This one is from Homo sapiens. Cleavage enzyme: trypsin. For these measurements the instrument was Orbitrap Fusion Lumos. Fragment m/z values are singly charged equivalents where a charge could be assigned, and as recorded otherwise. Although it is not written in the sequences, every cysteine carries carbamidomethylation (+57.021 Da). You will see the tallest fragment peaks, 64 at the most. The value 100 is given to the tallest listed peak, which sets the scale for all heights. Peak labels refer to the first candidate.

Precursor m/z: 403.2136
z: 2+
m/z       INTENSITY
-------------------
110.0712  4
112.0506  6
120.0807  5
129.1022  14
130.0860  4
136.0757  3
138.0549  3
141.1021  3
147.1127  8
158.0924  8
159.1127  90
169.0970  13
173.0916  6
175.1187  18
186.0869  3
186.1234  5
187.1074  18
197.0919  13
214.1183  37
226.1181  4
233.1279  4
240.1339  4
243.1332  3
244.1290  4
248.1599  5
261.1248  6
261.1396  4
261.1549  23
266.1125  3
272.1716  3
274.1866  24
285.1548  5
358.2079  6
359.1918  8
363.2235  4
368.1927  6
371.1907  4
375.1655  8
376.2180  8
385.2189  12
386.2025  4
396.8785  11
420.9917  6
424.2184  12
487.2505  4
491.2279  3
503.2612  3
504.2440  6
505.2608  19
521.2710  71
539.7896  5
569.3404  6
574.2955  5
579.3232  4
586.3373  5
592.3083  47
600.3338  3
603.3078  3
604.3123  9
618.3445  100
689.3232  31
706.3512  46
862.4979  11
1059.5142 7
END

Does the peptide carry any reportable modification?
No, there is none to report.

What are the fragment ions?
147.1127 is y1, 261.1549 is y2, 424.2184 is y3, 521.2710 is y4, 261.1396 is y4(2+), 592.3083 is y5, 706.3512 is y6, 214.1183 is b2, 285.1548 is b3, 129.1022 is y1-18, 130.0860 is y1-17, 244.1290 is y2-17, 503.2612 is y4-18, 504.2440 is y4-17, 689.3232 is y6-17, 197.0919 is b2-17, 186.1234 is a2, 375.1655 is int. PYN, 136.0757 is imm Y

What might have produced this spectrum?
#1 VNAPYNK, 0.99